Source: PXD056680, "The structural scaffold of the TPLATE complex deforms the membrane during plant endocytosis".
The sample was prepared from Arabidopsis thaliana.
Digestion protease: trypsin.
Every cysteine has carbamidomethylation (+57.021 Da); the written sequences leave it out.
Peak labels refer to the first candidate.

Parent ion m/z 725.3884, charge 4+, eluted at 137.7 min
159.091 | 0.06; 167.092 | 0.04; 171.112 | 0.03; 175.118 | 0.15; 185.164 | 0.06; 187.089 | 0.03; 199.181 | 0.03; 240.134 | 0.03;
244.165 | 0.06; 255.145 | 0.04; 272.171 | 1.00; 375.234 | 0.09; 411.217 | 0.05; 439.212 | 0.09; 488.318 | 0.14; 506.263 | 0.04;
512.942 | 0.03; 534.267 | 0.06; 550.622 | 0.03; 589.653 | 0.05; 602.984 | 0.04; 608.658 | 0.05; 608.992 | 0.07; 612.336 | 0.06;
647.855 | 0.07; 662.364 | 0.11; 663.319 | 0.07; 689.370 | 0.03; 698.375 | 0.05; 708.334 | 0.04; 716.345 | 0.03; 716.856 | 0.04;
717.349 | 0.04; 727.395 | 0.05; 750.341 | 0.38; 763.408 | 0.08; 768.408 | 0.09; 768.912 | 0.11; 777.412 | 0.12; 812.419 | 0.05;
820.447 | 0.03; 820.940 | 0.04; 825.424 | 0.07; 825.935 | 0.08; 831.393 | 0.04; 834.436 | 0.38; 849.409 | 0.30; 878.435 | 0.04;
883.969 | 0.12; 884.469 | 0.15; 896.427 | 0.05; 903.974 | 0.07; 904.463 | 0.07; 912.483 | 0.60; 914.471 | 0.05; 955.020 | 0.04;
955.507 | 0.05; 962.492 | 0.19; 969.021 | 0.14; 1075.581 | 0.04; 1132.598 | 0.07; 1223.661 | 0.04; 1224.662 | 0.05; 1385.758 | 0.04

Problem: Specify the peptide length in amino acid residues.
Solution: 27 residues long.

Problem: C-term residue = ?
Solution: The residue is arginine (R).

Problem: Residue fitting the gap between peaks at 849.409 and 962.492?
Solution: The separation is 113.083, consistent with leucine or isoleucine (L/I) at residue mass 113.084.

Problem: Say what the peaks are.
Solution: 175.118 -> y(1) +R, 272.171 -> y(2) +P, 534.267 -> y(4) +FD, 750.341 -> y(6) +SE, 849.409 -> y(7) +V, 962.492 -> y(8) +I, 1075.581 -> y(9) +I, 1132.598 -> y(10) +G, 439.212 -> b(4), 777.412 -> b(7) +PLQ, 506.263 -> b(9)^2+ +PH, 1223.661 -> b(11) +LV, 612.336 -> b(11)^2+, 647.855 -> b(12)^2+ +A, 698.375 -> b(13)^2+ +T, 834.436 -> b(16)^2+ +GTN, 883.969 -> b(17)^2+ +V, 589.653 -> b(17)^3+, 912.483 -> b(18)^2+ +G, 608.658 -> b(18)^3+, 969.021 -> b(19)^2+ +I, 255.145 -> y(2)-NH3, 831.393 -> y(7)-H2O, 689.370 -> b(13)-H2O^2+, 768.408 -> b(15)-H2O^2+, 768.912 -> b(15)-NH3^2+, 825.424 -> b(16)-H2O^2+, 825.935 -> b(16)-NH3^2+, 903.974 -> b(18)-NH3^2+, 411.217 -> a(4), 171.112 -> internal VA, 608.992 -> b(18)^3+ 13C, 884.469 -> b(17)^2+ 13C, 1224.662 -> b(11) 13C

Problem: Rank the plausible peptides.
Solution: MVAHPLQPHLVATGTNVGIIVSEFDPR 0.99

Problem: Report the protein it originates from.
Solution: Transducin/WD40 repeat-like superfamily protein (TWD40-2, F4KIH8), residues 375 to 401; it is shared, with other genes numbering 6.

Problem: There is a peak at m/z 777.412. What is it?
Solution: The peak at m/z 777.412 is the ion b(7), which here means the first 7 residues (MVAHPLQ), charge 1+.